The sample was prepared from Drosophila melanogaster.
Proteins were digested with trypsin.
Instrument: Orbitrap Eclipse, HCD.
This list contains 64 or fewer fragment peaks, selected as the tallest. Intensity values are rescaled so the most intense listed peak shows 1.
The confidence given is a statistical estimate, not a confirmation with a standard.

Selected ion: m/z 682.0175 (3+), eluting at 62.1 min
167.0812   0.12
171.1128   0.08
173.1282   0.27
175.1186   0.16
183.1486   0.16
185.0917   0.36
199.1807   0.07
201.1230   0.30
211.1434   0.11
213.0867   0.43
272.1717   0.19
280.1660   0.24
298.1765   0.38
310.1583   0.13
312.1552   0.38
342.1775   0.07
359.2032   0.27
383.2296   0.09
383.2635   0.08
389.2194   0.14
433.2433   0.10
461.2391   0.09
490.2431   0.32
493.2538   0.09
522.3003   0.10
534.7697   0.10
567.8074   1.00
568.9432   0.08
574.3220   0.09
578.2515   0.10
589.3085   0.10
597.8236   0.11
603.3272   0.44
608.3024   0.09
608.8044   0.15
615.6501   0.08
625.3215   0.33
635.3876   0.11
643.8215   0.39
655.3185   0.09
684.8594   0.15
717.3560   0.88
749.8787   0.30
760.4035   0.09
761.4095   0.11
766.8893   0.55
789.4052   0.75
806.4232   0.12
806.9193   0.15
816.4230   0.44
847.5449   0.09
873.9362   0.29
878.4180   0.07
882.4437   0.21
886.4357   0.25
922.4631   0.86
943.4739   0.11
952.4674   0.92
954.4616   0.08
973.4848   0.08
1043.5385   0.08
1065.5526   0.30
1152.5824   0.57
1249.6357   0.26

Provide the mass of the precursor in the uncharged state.
A neutral mass of 2043.031 Da follows from (m/z − 1.00728) × 3.

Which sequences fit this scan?
VTPDVVFAFGFRTNFGGGR
Estimated probability: 99%

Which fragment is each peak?
717.3560 y13(2+), 922.4631 y17(2+), 766.8893 y14(2+), 816.4230 y15(2+), 643.8215 y12(2+), 298.1765 b3, 312.1552 internal PDV, 201.1230 b2, 873.9362 y16(2+), 173.1282 a2, 280.1660 b3-H2O, 175.1186 y1, 534.7697 y10(2+), 461.2391 internal DVVF, 493.2538 y5, 608.3024 y11(2+)

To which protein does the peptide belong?
40S ribosomal protein S24 (RpS24, Q9W229), residues 51 to 69.

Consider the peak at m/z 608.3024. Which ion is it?
m/z 608.3024 is labelled y11(2+), which refers to the last 11 residues (FGFRTNFGGGR), charge 2+.

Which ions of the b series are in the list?
b2 and b3.